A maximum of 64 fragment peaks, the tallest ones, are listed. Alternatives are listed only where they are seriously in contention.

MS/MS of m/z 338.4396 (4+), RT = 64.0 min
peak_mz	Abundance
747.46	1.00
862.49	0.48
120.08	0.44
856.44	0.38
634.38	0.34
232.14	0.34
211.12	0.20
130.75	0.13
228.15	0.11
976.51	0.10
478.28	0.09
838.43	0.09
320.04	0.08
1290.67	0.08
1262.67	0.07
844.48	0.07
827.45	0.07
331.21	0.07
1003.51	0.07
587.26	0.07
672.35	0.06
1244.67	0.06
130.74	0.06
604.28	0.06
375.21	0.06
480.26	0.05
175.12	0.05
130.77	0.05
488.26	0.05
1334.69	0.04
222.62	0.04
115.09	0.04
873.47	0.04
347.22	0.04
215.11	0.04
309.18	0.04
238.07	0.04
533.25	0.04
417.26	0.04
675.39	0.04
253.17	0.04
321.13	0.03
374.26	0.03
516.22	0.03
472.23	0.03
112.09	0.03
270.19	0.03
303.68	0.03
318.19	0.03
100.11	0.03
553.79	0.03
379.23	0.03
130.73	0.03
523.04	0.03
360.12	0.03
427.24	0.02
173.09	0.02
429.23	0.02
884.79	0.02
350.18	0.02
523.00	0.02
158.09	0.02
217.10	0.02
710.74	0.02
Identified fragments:
- 747.46: y6+
- 862.49: y7+
- 120.08: imm F
- 856.44: b7-NH3+
- 634.38: y5+
- 232.14: y2+
- 211.12: b2-NH3+
- 228.15: b2+
- 478.28: y4+
- 1262.67: y10-NH3+
- 844.48: y7-H2O+
- 331.21: y3+
- 1003.51: b8-NH3+
- 587.26: b5-NH3+
- 604.28: b5+
- 375.21: b3+
- 480.26: y8-NH3++
- 175.12: y1+
- 873.47: b7+
- 347.22: a3+
- 215.11: y2-NH3+
- 309.18: y5-NH3++
- 533.25: internal-RFND
- 417.26: internal-LRF
- 472.23: b4-NH3+
- 112.09: imm R-NH3
- 270.19: internal-LR
- 553.79: y9-NH3++
- 427.24: y10+++
- 350.18: b6-H2O++
- 158.09: y1-NH3+
Possible peptides:
- ARFNDLRFVGR: firm, 99%
Modifications: none; Chemical formula: C60H95N21O15; Calculated monoisotopic mass: 1349.7317 Da; Precursor mass error: -1.7 ppm; Intensity explained: 75%; Order taken from the database: none

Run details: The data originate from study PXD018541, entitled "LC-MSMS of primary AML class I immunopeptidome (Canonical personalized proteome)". The sample was taken from Homo sapiens. The sample: material: xenograft tumor from NSG mouse; clinical group: acute myeloid leukemia; extract: MHC class I peptides. Which protease was used? None; the peptides were measured undigested. Spectrometer: Q Exactive HF.